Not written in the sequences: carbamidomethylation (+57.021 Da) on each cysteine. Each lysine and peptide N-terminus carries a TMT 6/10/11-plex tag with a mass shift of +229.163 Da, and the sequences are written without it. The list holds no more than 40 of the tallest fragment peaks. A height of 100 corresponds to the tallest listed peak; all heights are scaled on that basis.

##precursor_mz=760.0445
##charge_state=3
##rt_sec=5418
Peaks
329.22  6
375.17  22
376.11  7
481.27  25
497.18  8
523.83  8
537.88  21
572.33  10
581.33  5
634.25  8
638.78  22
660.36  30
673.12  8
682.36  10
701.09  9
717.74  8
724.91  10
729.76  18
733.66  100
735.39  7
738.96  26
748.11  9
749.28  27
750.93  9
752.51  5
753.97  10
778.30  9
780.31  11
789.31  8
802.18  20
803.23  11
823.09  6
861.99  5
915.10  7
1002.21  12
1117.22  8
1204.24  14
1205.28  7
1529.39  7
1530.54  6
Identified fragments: [(329.22, "b(1)+"), (375.17, "b(5)++"), (481.27, "b(7)++"), (497.18, "b(3)+"), (537.88, "b(8)++ or y(4)+"), (572.33, "b(9)-H2O++"), (581.33, "b(9)++"), (634.25, "b(4)+"), (638.78, "b(10)++"), (673.12, "b(11)-H2O++"), (682.36, "b(11)++"), (701.09, "y(5)+"), (729.76, "b(12)-H2O++"), (738.96, "b(12)++"), (749.28, "b(5)+"), (753.97, "p-H2O+++"), (780.31, "b(13)-H2O++"), (789.31, "b(13)++"), (802.18, "y(6)+"), (803.23, "y(6)+ M+1"), (823.09, "y(14)++"), (1002.21, "y(8)+"), (1117.22, "y(9)+"), (1204.24, "y(10)+"), (1205.28, "y(10)+ M+1"), (1529.39, "y(13)+"), (1530.54, "y(13)+ M+1")]
Assignment: VPAHDPDISDSLTYSFER, 99%
Intensity explained: 61% | Backbone bonds with an ion: 11 of 17 | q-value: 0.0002 | Protein: Cadherin EGF LAG seven-pass G-type receptor 2 (Celsr2, Q9R0M0) | Protein's organism: Mus musculus | Neutral mass: 2277.112 Da | Order not fixed by the main ion series: P2-A3, P6-D7, Y14-R18

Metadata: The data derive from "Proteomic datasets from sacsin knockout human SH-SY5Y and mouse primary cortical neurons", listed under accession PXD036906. Source organism: Mus musculus. Protease for the digest: trypsin. The method of fragmentation was CID. Fragment masses are of low resolution, good to about 0.5 m/z.